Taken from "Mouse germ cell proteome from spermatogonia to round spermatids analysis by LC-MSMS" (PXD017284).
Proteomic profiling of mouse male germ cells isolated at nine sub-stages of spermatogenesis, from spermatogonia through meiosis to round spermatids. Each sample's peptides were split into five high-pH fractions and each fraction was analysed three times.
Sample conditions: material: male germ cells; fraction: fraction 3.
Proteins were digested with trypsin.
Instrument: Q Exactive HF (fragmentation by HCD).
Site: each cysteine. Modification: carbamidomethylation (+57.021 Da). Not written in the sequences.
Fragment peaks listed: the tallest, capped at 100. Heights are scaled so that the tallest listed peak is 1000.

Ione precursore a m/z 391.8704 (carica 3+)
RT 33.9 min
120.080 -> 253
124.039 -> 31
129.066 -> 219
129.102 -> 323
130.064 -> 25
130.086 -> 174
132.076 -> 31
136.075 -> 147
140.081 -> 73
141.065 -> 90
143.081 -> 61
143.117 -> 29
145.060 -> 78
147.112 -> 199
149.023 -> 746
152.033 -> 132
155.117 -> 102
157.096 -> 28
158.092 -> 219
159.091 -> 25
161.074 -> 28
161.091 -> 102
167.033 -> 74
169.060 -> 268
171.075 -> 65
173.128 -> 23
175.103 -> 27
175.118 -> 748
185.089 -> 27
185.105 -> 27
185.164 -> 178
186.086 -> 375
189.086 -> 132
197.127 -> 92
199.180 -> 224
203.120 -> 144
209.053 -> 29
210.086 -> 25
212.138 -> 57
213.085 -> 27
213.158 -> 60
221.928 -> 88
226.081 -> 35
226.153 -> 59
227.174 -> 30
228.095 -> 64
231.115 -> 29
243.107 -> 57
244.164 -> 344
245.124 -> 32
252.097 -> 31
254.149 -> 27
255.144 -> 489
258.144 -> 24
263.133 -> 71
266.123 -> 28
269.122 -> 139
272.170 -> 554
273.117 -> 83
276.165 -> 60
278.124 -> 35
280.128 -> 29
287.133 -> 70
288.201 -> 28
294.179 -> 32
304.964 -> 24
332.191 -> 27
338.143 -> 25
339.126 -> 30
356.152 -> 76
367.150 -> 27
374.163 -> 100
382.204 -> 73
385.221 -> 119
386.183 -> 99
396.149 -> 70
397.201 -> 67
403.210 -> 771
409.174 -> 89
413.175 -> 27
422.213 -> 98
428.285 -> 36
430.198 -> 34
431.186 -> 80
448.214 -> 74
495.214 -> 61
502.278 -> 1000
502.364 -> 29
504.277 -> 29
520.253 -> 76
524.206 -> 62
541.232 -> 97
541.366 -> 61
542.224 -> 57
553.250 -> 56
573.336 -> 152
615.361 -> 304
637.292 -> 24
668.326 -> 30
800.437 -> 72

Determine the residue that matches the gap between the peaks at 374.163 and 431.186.
The gap is 57.023, which matches glycine (G), residue mass 57.021.

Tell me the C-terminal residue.
Arginine, R.

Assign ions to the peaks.
y4+ 502.278, y3+ 403.210, y1+ 175.118, y2+ 272.170, y2-NH3+ 255.144, b2+ 186.086, y5+ 615.361, b2-NH3+ 169.060, a2+ 158.092, internal-IV-CO 185.164, internal-VM-CO 203.120, b3-H2O+ 269.122, internal-TS 189.086, internal-TS-CO 161.091, b4+ 374.163, y3-NH3+ 386.183, b6-H2O+ 541.232, internal-SGQ 273.117, b5+ 431.186, internal-SG 145.060, b4-H2O+ 356.152, y7+ 800.437, b3+ 287.133, internal-TS-H2O 171.075, internal-IV 213.158, internal-VM 231.115, b5-H2O+ 413.175

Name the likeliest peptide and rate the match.
GQTSGQIVMPR
Estimated confidence: 0.99

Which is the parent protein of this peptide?
Inosine triphosphate pyrophosphatase (Itpa, Q9D892), residues 134 to 144.